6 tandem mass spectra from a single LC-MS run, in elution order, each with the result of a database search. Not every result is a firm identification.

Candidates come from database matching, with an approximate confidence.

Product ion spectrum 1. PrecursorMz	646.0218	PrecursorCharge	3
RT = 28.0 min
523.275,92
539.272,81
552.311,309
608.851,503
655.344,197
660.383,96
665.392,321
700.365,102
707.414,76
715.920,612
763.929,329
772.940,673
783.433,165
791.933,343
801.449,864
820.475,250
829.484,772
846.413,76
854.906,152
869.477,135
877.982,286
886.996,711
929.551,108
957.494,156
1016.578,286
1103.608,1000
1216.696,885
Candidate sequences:
1. YDLNTIISSKPK[Carbamidomethyl]DEKK: speculative
2. YDLNTIISSKPKDEK[Carbamidomethyl]K: speculative
Fragment matches under the best match:
801.449	y6
929.551	y7
1016.578	y8
1103.608	y9
552.311	y9^2
1216.696	y10
608.851	y10^2
665.392	y11^2
715.920	y12^2
772.940	y13^2
829.484	y14^2
886.996	y15^2
783.433	y6-H2O
763.929	y13-H2O^2
820.475	y14-H2O^2
877.982	y15-H2O^2
655.344	int. PK[Carbamidomethyl]DEK

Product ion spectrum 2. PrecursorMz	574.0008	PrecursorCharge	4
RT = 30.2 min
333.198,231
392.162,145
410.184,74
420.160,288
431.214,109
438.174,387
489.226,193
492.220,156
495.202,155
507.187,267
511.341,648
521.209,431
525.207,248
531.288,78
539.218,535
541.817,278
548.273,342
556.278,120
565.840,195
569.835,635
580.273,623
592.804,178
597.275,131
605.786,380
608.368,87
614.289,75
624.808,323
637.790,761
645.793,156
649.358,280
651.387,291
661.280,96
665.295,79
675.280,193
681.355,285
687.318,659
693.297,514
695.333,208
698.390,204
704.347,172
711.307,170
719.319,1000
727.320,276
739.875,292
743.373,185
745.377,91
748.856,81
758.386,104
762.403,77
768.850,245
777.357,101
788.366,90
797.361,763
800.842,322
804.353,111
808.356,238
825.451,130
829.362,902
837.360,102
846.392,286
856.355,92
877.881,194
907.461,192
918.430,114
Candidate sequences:
1. EHGNTPGYYDGRYWTM[Dioxidation]WK: fair
2. EHGNTPGYYDGRYWTMW[Dioxidation]K: speculative
3. EHGNTPGYYDGRYW[Dioxidation]TMWK: speculative
Fragment matches under the best match:
333.198	y2
597.275	y4
580.273	y8^2
637.790	y9^2
719.319	y10^2
800.842	y11^2
829.362	y12^2
877.881	y13^2
438.174	b4
539.218	b5
693.297	b7
856.355	b8
420.160	b4-H2O
521.209	b5-H2O
675.280	b7-H2O
665.295	b12-H2O^2
492.220	int. YDGR

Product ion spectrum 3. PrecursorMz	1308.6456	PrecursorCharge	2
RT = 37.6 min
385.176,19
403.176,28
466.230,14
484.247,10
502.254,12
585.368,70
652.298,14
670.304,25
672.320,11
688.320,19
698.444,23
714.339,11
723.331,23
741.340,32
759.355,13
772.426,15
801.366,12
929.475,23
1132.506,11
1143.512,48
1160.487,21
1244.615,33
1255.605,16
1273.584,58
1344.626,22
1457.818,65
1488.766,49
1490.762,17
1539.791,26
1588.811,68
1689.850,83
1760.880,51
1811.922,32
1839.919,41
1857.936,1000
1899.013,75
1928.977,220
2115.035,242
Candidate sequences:
1. ATTEVGEAPATTTEAET[Formyl]TELPEIVK: speculative
2. ATTEVGEAPATTTEAETT[Formyl]ELPEIVK: speculative
3. ATTEVGEAPATT[Formyl]TEAETTELPEIVK: speculative
4. ATTEVGEAPATTT[Formyl]EAETTELPEIVK: speculative
Fragment matches under the best match:
585.368	y5
698.444	y6
1588.811	y14
1689.850	y15
1760.880	y16
1857.936	y17
929.475	y17^2
1928.977	y18
2115.035	y20
403.176	b4
502.254	b5
688.320	b7
759.355	b8
1839.919	y17-H2O
385.176	b4-H2O
484.247	b5-H2O
670.304	b7-H2O
741.340	b8-H2O

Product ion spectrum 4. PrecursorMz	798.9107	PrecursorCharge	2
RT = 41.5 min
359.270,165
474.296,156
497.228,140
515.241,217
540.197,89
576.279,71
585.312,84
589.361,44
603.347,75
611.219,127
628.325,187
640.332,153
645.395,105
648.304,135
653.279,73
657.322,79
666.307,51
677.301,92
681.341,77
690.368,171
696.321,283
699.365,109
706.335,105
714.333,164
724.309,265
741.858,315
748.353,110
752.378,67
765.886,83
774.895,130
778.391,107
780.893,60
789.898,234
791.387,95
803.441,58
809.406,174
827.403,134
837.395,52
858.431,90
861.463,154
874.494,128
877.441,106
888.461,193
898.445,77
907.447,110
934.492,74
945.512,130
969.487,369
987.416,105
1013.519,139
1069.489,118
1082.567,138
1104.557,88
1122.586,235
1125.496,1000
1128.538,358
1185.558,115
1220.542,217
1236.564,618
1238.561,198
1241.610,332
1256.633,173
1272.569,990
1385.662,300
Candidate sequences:
1. ALDSQIAALSEDIVK + an aluminium ion in place of three protons (+23.958 Da) (site open): good
Fragment matches:
359.270	y3
474.296	y4
714.333	y6
827.403	y7
898.445	y8
969.487	y9
1082.567	y10
515.241	b5
628.325	b6
699.365	b7
1238.561	b12
696.321	y6-H2O
809.406	y7-H2O
640.332	y12-H2O^2
497.228	b5-H2O
1220.542	b12-H2O
789.898	precursor-H2O^2

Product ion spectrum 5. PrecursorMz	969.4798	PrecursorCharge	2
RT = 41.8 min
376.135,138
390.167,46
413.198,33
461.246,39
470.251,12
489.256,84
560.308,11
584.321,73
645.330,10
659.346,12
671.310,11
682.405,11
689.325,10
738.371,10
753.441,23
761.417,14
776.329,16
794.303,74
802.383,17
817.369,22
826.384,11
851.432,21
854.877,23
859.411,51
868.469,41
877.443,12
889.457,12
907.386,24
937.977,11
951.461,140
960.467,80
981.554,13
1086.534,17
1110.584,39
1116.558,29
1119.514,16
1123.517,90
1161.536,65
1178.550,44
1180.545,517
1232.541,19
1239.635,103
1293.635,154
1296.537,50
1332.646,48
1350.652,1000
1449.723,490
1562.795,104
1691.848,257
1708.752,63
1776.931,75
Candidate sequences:
1. VM[Oxidation]ELVGLGYTGW[Dioxidation]FVYR: good
Modified residues: oxidation on M2 and dioxidation on W12 | Matched intensity: 67%
Fragment matches:
584.321	y4
802.383	y5
859.411	y6
960.467	y7
1123.517	y8
1180.545	y9
1293.635	y10
1350.652	y11
1449.723	y12
1562.795	y13
1691.848	y14
645.330	b6
1332.646	y11-H2O

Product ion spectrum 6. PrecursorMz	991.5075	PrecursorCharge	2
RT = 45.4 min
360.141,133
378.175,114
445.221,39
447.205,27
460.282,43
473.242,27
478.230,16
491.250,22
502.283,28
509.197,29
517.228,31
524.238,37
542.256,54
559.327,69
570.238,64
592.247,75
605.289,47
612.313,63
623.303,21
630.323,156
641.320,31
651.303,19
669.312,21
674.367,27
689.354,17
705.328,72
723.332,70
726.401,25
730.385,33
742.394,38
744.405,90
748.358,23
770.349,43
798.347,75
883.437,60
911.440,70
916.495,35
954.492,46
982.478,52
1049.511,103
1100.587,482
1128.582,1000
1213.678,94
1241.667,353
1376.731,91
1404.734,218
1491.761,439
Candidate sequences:
1. FETLSYLPDLT[Formyl]DVELAK: tentative
Fragment matches:
460.282	y4
674.367	y6
916.495	y8
1128.582	y10
1241.667	y11
1404.734	y12
1491.761	y13
491.250	b4
473.242	b4-H2O
723.332	b6-H2O
570.238	int. PDLT[Formyl]D
669.312	int. PDLT[Formyl]DV

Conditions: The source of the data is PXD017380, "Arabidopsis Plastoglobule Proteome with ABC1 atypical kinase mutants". Source organism: Arabidopsis thaliana. Conditions of this sample: strain: Col-0; time: 2.5 weeks growth; medium: soil, 16 hour photoperiod. Enzyme used for proteolysis: trypsin. The instrument used was Q Exactive.